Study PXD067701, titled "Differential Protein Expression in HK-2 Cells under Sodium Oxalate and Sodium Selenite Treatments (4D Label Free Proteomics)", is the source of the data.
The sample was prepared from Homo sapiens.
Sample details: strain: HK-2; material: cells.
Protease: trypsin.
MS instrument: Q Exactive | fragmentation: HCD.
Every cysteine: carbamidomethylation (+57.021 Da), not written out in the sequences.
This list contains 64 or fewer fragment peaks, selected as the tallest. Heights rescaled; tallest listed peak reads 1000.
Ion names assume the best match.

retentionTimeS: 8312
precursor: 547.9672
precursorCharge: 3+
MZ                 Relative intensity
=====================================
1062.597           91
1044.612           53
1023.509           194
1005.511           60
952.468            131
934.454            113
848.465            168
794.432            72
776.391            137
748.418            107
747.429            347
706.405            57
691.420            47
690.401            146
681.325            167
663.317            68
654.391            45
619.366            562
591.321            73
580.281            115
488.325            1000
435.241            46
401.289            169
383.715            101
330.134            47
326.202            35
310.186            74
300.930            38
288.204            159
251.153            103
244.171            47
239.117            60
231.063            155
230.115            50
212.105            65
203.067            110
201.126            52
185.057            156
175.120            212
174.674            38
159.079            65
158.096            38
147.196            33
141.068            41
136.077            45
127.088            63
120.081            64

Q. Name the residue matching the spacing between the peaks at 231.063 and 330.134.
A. Observed difference: 99.071. Matching residue: valine (V). Residue mass: 99.068.

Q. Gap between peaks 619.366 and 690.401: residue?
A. Spacing 71.035 -> alanine (A), residue mass 71.037.

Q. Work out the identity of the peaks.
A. 175.120 (y1 +R), 288.204 (y2 +L), 401.289 (y3 +L), 488.325 (y4 +S), 619.366 (y5 +M), 310.186 (y5(2+)), 690.401 (y6 +A), 747.429 (y7 +G), 848.465 (y8 +T), 1062.597 (y10 +TL), 706.405 (y13(2+) +VLH), 231.063 (b2 +DD), 330.134 (b3 +V), 580.281 (b5 +LH), 681.325 (b6 +T), 952.468 (b9 +LTG), 1023.509 (b10 +A), 158.096 (y1-NH3), 1044.612 (y10-H2O), 591.321 (y11-H2O(2+)), 663.317 (b6-H2O), 776.391 (b7-H2O), 934.454 (b9-H2O), 1005.511 (b10-H2O), 203.067 (a2), 141.068 (int TG-H2O), 159.079 (int TG), 201.126 (int SL), 212.105 (int TGA-H2O), 230.115 (int TGA), 239.117 (int HT), 251.153 (int LH)

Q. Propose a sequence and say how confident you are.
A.
  DDVLHTLTGAMSLLR (0.99)

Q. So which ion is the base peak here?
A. For m/z 488.325, the assignment is y4: the last 4 residues (SLLR), charge 1+.

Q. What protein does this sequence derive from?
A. Afadin (AFDN, P55196), residues 760 to 774.

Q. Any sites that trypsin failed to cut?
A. Count: 0.